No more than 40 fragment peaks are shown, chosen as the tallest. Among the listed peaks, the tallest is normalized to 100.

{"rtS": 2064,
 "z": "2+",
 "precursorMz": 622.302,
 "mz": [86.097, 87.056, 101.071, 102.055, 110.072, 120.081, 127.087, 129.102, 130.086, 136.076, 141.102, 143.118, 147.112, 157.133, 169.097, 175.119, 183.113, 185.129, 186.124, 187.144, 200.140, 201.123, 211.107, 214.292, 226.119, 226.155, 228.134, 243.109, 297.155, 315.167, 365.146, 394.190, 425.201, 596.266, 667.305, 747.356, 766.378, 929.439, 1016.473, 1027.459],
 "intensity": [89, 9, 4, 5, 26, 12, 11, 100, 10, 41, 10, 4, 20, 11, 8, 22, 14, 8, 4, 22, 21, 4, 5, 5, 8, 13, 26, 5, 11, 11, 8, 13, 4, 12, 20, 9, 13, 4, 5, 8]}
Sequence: INSYVAGNYDK - 99%
Chemical formula: C55H82N14O19 | Calculated mass: 1242.5881 Da | Intensity explained: 65% | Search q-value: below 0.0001 | Precursor neutral mass: 1242.589 Da | Order not shown by the fragments: I1-N2, G7-N8, Y9-D10
Peaks accounted for:
86.097 → Imm-L/I
87.056 → Imm-N
129.102 → y1-H2O+
130.086 → y1-NH3+
136.076 → Imm-Y
147.112 → y1+
200.140 → a2+
211.107 → b2-NH3+
228.134 → b2+
243.109 → internal AGN
297.155 → b3-H2O+
315.167 → b3+
365.146 → internal NSY
425.201 → y3+
596.266 → y5+
667.305 → y6+
766.378 → y7+
929.439 → y8+
1016.473 → y9+

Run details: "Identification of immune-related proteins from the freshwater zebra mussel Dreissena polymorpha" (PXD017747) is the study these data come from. Derived from Dreissena polymorpha. Digestion protease: trypsin. Data were collected on Q Exactive HF.